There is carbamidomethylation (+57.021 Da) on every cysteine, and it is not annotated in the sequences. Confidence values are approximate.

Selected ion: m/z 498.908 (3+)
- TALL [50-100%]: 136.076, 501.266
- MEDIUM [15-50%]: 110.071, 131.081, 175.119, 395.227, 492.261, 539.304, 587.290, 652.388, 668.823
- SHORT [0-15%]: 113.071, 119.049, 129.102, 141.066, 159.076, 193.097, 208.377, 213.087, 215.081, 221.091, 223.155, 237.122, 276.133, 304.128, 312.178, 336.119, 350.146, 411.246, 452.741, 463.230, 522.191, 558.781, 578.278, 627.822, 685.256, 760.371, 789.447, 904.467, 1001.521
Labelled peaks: 136.076: immonium Y, 501.266: y8^2, 539.304: y4, 587.290: y10^2, 395.227: y6^2, 652.388: y5, 131.081: a2, 175.119: y1, 668.823: y11^2, 110.071: immonium H, 492.261: y8-H2O^2, 159.076: b2, 789.447: y6, 411.246: y3, 350.146: internal PDH, 312.178: y2, 452.741: y7^2, 336.119: internal YGD, 558.781: y9^2, 904.467: y7, 213.087: internal DP, 1001.521: y8, 304.128: b3-H2O, 221.091: internal YG, 141.066: b2-H2O, 463.230: internal PDHI, 193.097: internal YG-CO
ID: GTYGDPDHIQVHR
ID confidence: 99%
Modified residues: none
Explained intensity: 89%
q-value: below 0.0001
From protein: LmbE family protein (RAM_03225, A0A9R0NR70)
Organism: Amycolatopsis mediterranei
Measured neutral mass: 1493.702 Da
Stretches of unproven order: G1-T2

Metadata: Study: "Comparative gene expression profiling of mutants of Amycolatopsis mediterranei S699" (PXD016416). Sample source (organism): Amycolatopsis mediterranei S699. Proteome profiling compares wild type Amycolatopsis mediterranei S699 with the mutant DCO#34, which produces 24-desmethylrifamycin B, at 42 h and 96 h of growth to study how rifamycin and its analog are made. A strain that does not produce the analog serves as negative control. The sample: material: cells. The digest was prepared with trypsin. Instrument = Q Exactive.